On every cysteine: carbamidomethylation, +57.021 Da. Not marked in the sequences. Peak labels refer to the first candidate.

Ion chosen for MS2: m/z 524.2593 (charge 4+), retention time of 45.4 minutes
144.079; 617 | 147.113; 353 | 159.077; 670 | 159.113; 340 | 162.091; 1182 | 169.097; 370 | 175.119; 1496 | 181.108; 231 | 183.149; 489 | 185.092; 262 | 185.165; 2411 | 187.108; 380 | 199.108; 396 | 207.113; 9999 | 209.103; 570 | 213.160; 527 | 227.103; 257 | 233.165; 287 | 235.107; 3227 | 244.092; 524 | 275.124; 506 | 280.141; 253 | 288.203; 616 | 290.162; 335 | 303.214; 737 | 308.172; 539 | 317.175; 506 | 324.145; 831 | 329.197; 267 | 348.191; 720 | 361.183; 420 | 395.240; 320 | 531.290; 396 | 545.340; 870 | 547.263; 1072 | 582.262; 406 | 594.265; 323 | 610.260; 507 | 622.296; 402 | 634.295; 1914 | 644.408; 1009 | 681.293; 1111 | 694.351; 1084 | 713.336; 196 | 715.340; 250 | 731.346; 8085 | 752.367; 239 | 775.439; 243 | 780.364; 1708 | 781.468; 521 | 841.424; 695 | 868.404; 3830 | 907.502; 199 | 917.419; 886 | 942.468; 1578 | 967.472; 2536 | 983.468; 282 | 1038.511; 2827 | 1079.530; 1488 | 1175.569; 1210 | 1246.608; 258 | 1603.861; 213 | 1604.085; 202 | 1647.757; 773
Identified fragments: y1 +R at 175.119 | y3 +GE at 361.183 | y4 +W at 547.263 | y5 +S at 634.295 | y6 +P at 731.346 | y7 +H at 868.404 | y8 +V at 967.472 | y9 +A at 1038.511 | y10 +H at 1175.569 | y11 +A at 1246.608 | y15 at 1647.757 | b2 +SF at 235.107 | b3 +L at 348.191 | y6-H2O at 713.336 | a2 at 207.113 | int(SA) at 159.077 | int(VS-CO) at 159.113 | int(VS-H2O) at 169.097 | int(AH-CO) at 181.108 | int(PS) at 185.092 | int(LV-CO) at 185.165 | int(VS) at 187.108 | int(AH) at 209.103 | int(LV) at 213.160 | int(DQ) at 244.092 | int(AHA) at 280.141 | int(HAV) at 308.172
Best match: SFLVSADQAHAVHPSWGER
Confidence: high
Precursor mass error: +0.1 ppm
Share of listed intensity explained: 67%
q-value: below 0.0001
Observed mass: 2093.008 Da

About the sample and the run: The sample was obtained from Schistosoma mansoni. Experimental condition: material: esophageal fragment; time: adult, 45 days after mouse infection. The peptides result from digestion with trypsin.